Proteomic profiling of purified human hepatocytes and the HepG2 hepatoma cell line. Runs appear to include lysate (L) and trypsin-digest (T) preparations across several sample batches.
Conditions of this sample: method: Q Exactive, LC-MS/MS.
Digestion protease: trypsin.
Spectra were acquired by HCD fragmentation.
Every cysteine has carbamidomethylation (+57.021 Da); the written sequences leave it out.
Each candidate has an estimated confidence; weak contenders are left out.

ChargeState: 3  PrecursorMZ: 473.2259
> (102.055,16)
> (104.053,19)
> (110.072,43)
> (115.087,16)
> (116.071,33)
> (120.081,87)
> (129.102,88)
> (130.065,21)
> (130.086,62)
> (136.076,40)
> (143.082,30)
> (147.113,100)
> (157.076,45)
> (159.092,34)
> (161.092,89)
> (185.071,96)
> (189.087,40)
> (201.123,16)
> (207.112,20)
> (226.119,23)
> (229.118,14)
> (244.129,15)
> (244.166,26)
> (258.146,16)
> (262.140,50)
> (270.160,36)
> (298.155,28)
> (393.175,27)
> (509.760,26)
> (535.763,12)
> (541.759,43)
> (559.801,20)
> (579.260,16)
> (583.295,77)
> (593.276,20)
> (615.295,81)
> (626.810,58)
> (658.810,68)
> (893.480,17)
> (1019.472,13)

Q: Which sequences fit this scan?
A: TSFSRM(ox)LWMDK [98%]

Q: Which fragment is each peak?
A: 104.053 is imm M; 120.081 is imm F; 129.102 is y1-H2O; 130.086 is y1-NH3; 147.113 is y1; 159.092 is imm W; 161.092 is a2; 189.087 is b2; 244.129 is y2-H2O; 262.140 is y2; 509.760 is y8-CH4SO 2+; 541.759 is y8 2+; 579.260 is y4; 583.295 is y9-CH4SO 2+; 615.295 is y9 2+; 626.810 is y10-CH4SO 2+; 658.810 is y10 2+

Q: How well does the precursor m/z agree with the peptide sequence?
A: Expected m/z 473.2249; deviation +2.0 ppm.